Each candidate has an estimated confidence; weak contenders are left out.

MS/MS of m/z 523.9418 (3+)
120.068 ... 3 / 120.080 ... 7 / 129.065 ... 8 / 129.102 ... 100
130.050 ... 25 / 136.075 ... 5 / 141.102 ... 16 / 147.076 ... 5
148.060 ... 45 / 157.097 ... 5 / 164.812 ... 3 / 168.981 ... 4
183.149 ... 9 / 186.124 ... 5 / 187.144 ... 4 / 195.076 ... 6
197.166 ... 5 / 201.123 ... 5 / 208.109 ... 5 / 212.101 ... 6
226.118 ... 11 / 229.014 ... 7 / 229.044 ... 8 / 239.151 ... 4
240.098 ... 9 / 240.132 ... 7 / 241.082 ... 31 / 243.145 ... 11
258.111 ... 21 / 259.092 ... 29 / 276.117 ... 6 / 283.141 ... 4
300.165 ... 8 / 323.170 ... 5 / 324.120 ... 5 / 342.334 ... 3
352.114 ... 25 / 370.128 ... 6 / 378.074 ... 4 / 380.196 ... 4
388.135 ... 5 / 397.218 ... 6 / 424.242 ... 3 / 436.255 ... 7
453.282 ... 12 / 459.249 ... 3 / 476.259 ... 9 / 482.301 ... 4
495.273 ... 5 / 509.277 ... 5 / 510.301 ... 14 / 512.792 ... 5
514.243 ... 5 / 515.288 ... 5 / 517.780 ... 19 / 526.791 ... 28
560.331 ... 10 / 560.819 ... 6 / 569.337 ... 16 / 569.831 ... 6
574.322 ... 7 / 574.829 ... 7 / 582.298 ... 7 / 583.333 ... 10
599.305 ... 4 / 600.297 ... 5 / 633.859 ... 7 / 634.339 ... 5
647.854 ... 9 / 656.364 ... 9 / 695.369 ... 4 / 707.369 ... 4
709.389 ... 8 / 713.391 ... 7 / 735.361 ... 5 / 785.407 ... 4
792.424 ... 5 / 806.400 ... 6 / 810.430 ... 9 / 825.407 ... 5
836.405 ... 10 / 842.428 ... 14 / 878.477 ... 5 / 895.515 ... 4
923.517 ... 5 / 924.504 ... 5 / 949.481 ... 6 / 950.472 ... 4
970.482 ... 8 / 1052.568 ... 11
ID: KNPLPSK[Carbamidomethyl]ETIEQE
P(correct): 40%
Other contenders: KNPLPSKE[Carbamidomethyl]TIEQE (prob. 35%)
Measured neutral mass: 1568.804 Da
Peak identities for the first candidate:
130.050,y1-H2O
148.060,y1
226.118,b2-NH3
243.145,b2
258.111,y2-H2O
259.092,y2-NH3
276.117,y2
323.170,b3-NH3
388.135,y3-NH3
436.255,b4-NH3
453.282,b4
517.780,b9-H2O^2
526.791,b9^2
574.322,b10-H2O^2
574.829,b10-H2O^2+i
583.333,b10^2
600.297,int PSK[Carbamidomethyl]ET
647.854,b11^2
709.389,int PLPSK[Carbamidomethyl]E
785.407,precursor^2
1052.568,b9

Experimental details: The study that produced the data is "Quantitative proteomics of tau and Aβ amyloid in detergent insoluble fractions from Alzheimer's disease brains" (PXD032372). The sample material stems from Homo sapiens. Sample details: material: frontal cortex; clinical group: Alzheimer's disease. Digest: Lys-N. Spectra from Orbitrap Eclipse, fragmentation method HCD.